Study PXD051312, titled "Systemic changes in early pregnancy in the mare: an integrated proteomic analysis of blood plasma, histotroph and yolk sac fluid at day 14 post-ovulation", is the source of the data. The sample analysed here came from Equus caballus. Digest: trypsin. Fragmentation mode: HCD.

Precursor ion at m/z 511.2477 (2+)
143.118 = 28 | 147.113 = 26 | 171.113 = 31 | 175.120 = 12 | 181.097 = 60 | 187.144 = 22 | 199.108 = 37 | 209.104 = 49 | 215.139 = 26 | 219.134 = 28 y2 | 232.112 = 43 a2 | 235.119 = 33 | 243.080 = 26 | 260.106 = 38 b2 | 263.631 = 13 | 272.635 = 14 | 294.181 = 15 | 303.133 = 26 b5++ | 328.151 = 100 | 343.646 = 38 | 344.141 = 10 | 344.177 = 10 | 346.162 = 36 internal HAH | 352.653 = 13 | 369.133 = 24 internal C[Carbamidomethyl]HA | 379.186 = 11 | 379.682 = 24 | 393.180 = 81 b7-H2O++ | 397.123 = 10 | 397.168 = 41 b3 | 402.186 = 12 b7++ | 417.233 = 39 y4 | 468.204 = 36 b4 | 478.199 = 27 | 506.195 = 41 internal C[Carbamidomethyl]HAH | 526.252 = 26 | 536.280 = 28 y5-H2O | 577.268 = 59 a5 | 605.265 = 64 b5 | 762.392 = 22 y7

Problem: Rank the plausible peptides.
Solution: VC[Carbamidomethyl]HAHPTLS - good

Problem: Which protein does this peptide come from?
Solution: Dihydrolipoyl dehydrogenase (DLD, F6U3F1), residues 483 to 491.